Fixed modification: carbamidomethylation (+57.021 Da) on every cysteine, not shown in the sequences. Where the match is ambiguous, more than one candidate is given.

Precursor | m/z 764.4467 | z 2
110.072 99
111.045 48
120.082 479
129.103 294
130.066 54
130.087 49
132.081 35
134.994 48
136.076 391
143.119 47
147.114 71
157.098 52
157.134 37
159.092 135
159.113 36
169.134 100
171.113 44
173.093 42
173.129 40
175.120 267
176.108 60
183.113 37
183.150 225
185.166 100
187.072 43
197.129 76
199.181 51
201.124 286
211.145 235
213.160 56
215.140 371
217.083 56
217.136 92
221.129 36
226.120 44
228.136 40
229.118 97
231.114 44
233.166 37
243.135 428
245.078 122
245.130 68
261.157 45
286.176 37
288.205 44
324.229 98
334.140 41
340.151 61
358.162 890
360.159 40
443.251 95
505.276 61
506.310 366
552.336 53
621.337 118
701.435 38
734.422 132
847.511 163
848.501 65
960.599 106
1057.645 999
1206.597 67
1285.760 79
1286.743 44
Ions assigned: imm. F (120.082), y1 (175.120), internal-IP-CO (183.150), internal-DA (187.072), internal-DI-CO (201.124), internal-IP (211.145), a2 (215.140), internal-ED-CO (217.083), internal-DI (229.118), b2 (243.135), internal-ED (245.078), y2 (288.205), internal-IPL (324.229), internal-DAF (334.140), b3-H2O (340.151), b3 (358.162), y4 (506.310), y5 (621.337), y6 (734.422), y7 (847.511), y8 (960.599), y9 (1057.645), y11 (1285.760)
Match: LEDIPLLLDAFIR, probability 0.65; or LEDIPLLIDAFIR, probability 0.30
Leucine and isoleucine cannot be told apart here.
Observed mass: 1526.879 Da

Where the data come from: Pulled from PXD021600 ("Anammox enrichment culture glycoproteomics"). The study's record names Candidatus Kuenenia stuttgartensis and Candidatus Brocadia sapporoensis. The digest was prepared with trypsin. Recorded with HCD fragmentation (instrument: Q Exactive).